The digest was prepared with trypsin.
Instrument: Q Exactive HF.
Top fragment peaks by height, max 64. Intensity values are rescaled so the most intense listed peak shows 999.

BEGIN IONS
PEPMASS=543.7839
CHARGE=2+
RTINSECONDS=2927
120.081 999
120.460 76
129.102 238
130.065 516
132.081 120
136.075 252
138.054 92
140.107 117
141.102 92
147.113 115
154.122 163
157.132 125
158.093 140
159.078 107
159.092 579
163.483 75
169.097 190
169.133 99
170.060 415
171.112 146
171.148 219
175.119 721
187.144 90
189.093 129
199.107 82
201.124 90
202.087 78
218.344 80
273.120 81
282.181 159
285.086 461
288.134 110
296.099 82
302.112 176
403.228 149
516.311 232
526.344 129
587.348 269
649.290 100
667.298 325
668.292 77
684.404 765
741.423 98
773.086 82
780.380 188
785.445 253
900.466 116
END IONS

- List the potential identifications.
  WDTPAIIDR
Confidence: firm, 99%

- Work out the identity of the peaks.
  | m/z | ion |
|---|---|
| 175.12 | y1 |
| 403.23 | y3 |
| 516.31 | y4 |
| 587.35 | y5 |
| 684.40 | y6 |
| 785.45 | y7 |
| 900.47 | y8 |
| 302.11 | b2 |
| 158.09 | y1-NH3 |
| 273.12 | y2-NH3 |
| 282.18 | int. PAI |
| 159.09 | immonium W |

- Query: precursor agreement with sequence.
  The theoretical m/z is 543.7826, which gives an error of +2.5 ppm.